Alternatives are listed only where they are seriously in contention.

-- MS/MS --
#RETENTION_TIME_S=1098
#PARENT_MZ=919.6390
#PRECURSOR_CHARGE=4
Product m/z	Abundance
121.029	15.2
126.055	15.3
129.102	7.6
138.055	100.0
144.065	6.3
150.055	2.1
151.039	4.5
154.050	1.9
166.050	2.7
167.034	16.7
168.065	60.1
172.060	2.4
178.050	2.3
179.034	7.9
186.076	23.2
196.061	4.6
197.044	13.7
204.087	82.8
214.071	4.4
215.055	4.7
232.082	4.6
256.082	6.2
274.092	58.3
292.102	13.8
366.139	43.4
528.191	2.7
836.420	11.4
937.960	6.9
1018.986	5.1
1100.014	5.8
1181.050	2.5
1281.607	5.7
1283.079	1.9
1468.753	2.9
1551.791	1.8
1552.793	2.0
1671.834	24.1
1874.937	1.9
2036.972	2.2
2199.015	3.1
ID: unidentified
Measured neutral mass: 3674.527 Da

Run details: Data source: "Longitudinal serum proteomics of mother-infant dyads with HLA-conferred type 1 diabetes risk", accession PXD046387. This sample is of Homo sapiens origin. Sample conditions: material: serum; clinical group: HLA-conferred type 1 diabetes risk. Cleaved with trypsin. Instrument: Q Exactive HF; fragmentation: HCD.